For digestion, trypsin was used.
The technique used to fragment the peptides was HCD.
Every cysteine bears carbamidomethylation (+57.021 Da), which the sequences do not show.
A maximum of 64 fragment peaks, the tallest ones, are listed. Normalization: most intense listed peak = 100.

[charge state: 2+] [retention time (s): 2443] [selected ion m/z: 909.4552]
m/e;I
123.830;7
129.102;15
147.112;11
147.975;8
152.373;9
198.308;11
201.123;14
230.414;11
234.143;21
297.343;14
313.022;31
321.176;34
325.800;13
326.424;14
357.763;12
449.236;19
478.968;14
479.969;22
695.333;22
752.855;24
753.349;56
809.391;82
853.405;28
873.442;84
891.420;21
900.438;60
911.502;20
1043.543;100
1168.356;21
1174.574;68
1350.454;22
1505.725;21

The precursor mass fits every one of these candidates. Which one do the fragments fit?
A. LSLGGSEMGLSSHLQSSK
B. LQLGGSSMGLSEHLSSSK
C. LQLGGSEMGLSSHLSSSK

Answer: A

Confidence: 99%
Fragment assignments: 147.112 = y1, 234.143 = y2, 321.176 = y3, 449.236 = y4, 873.442 = y8, 1043.543 = y10, 1174.574 = y11, 752.855 = y15^2, 809.391 = y16^2, 201.123 = b2, 129.102 = y1-18, 900.438 = prec-18^2